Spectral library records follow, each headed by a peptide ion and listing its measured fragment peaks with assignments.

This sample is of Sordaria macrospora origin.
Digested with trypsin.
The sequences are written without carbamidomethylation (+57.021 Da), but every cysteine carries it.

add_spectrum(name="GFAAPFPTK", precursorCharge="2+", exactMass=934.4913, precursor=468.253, ms2=[(70.065,10,"imm(P)"),(72.082,5),(84.081,2,"imm(K-NH3)"),(86.097,19),(115.087,5,"int(AA-CO)"),(120.081,50,"imm(F)"),(126.438,1),(126.457,1),(129.102,9,"y1-H2O"),(130.086,2,"y1-NH3"),(136.075,4),(143.082,4,"int(AA)"),(147.113,10,"y1"),(175.119,2),(177.102,100,"a2"),(199.108,5,"int(PT)"),(203.118,1),(205.097,56,"b2"),(217.134,6,"int(PF-CO)"),(219.112,1,"int(FA)"),(231.113,5),(240.134,4,"int(AAP)"),(245.128,8,"int(PF)"),(248.160,5,"y2"),(255.146,1),(276.133,48,"b3"),(290.147,1),(295.171,12,"y5++"),(301.839,2),(302.151,2),(319.174,2),(327.202,8,"y3-H2O"),(345.213,78,"y3"),(359.206,1),(443.227,2,"int(PFPT)"),(492.283,8,"y4"),(571.321,2,"y5-H2O"),(589.333,42,"y5"),(660.377,15,"y6"),(731.413,25,"y7")])
Confidence in the match: 0.99

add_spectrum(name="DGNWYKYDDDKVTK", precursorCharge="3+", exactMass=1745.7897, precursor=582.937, ms2=[(127.050,3),(129.102,34,"y1-H2O"),(130.065,3),(130.086,5,"y1-NH3"),(133.043,8),(136.076,21,"imm(Y)"),(141.102,7),(145.061,6,"a2"),(147.113,6,"y1"),(159.091,15,"imm(W)"),(169.097,9),(173.056,7,"b2"),(183.149,4),(187.090,4),(200.103,3),(205.082,4),(207.113,3),(211.144,5),(214.100,3),(215.085,9),(230.150,2,"y2-H2O"),(232.111,100),(235.108,5),(239.150,6),(240.134,8),(248.160,9,"y2"),(257.161,5),(260.107,31),(269.088,3,"b3-H2O"),(273.134,3),(287.099,6,"b3"),(292.165,4),(295.679,6,"y5++"),(322.154,4),(326.171,4),(328.197,3),(347.228,5,"y3"),(353.190,3,"y6++"),(363.165,15),(415.218,17),(423.169,10),(475.323,3,"y4"),(491.262,6),(525.304,3),(543.314,15),(556.282,4,"y9++"),(590.347,5,"y5"),(591.217,3),(619.218,3,"b5-NH3"),(653.366,5),(654.351,5),(671.374,5),(701.396,3),(705.374,7,"y6"),(730.853,4,"y11++"),(736.313,4),(742.414,13),(816.424,8),(820.405,10,"y7"),(905.473,41),(965.451,3,"y8-H2O"),(983.467,21,"y8"),(1111.567,7,"y9"),(1274.618,10,"y10")])
Confidence in the match: 0.99

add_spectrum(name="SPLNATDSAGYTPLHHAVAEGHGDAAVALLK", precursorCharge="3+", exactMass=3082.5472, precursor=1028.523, ms2=[(260.197,11,"y2"),(280.165,17,"b3-H2O"),(298.176,17,"b3"),(301.791,5),(325.186,10,"int(PLN)"),(373.279,9,"y3"),(395.193,7,"b4-NH3"),(412.219,25,"b4"),(438.234,5),(444.318,16,"y4"),(466.230,12,"b5-NH3"),(483.255,31,"b5"),(543.385,6,"y5"),(566.289,9,"b6-H2O"),(584.302,6,"b6"),(685.462,13,"y7"),(699.328,16,"b7"),(840.375,5,"b9-NH3"),(848.397,12),(848.950,7),(857.507,8,"y9"),(881.408,7),(904.758,6),(905.101,13),(930.125,5),(994.536,9),(1011.499,6),(1017.488,7),(1023.182,10),(1051.591,17,"y11"),(1115.534,9),(1116.010,7),(1150.124,12),(1150.612,16),(1172.552,6),(1180.609,13),(1193.626,20),(1194.605,6),(1252.660,17),(1293.137,7),(1301.661,26),(1337.164,11),(1337.679,21),(1350.700,10),(1351.741,12),(1357.143,11),(1385.688,6),(1394.194,15),(1395.164,5),(1402.729,5),(1403.722,8),(1413.679,8),(1421.762,17,"y15"),(1451.221,13),(1558.808,6),(1559.814,11),(1559.839,11),(1906.025,73,"y19"),(2008.075,32),(2209.068,7),(2228.156,73),(2301.079,7),(2501.269,100),(2641.205,13)])
Confidence in the match: 0.99

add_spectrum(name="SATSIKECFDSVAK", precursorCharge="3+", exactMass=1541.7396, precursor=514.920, ms2=[(110.070,3),(120.081,10,"imm(F)"),(129.102,55,"y1-H2O"),(130.087,13,"y1-NH3"),(136.076,4),(143.082,2),(147.113,21,"y1"),(159.076,38,"b2"),(161.092,6,"int(TS-CO)"),(171.076,5,"int(TS-H2O)"),(173.092,2,"int(AT)"),(173.128,9),(189.087,8,"int(TS)"),(197.528,3),(200.139,6,"y2-H2O"),(201.123,4,"y2-NH3"),(214.119,4),(218.149,27,"y2"),(240.134,2),(242.114,3,"b3-H2O"),(242.187,5,"int(IK)"),(260.124,4,"b3"),(261.155,100),(263.104,2,"int(FD)"),(272.070,1),(284.124,2),(284.161,7),(311.134,2),(317.218,4,"y3"),(341.220,2),(404.250,17,"y4"),(423.131,3,"int(CFD)"),(424.216,1),(438.270,2),(458.263,3,"int(SIKE)"),(501.270,1,"y5-H2O"),(519.277,11,"y5"),(521.272,2),(535.325,3),(559.305,4),(591.217,2),(621.200,2),(662.257,2),(666.346,9,"y6"),(680.266,6),(692.845,14,"y12++"),(697.842,2),(719.337,2),(767.301,3),(787.406,1),(826.373,26,"y7"),(838.374,1),(848.354,1),(866.371,4),(880.383,2),(937.410,11,"y8-H2O"),(955.418,53,"y8"),(981.428,3),(1050.462,4),(1068.466,2),(1083.520,43,"y9"),(1084.508,6),(1196.593,14,"y10"),(1283.625,13,"y11")])
Confidence in the match: 0.99

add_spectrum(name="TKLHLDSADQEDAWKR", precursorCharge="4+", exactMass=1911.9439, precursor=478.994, ms2=[(133.061,7),(159.077,11,"int(SA)"),(159.092,25,"imm(W)"),(166.061,6),(175.119,47,"y1"),(185.056,6,"int(DS-H2O)"),(203.066,7,"int(DS)"),(223.156,11,"int(LH-CO)"),(229.119,9,"int(LD)"),(230.149,7,"b2"),(234.124,10),(240.651,6,"b4++"),(241.081,8),(244.093,9,"int(DQ)"),(245.150,6,"y3++"),(251.151,43,"int(LH)"),(256.093,10,"int(DSA-H2O)"),(272.172,15),(274.102,7,"int(DSA)"),(303.214,36,"y2"),(356.110,8),(364.234,11,"int(LHL)"),(398.222,6,"b7++"),(407.240,8),(433.740,9,"b8++"),(452.297,9),(457.729,12,"y7-H2O++"),(462.281,8,"b4-H2O"),(466.732,7,"y7++"),(489.294,56,"y3"),(499.767,17),(524.247,36,"y8++"),(559.766,12,"y9++"),(560.332,92,"y4"),(561.942,11,"y14+++"),(581.313,6),(637.328,6),(639.270,7),(657.343,5,"y5-H2O"),(675.358,100,"y5"),(677.322,6,"b12++"),(708.408,19,"b6"),(752.364,22),(786.389,13,"y6-H2O"),(804.401,56,"y6"),(866.461,9),(880.429,9),(915.434,59,"y7-NH3"),(932.453,16,"y7"),(963.489,6,"b9-H2O"),(981.492,57,"b9"),(1030.452,9,"y8-NH3"),(1047.486,16,"y8"),(1109.565,16,"b10"),(1205.558,31,"y10"),(1232.598,10),(1302.574,11,"y11-H2O"),(1320.580,39,"y11"),(1331.672,6),(1433.672,30,"y12"),(1811.915,8,"y15"),(1893.944,33),(1911.955,9),(1912.958,63,"precursor")])
Confidence in the match: 0.99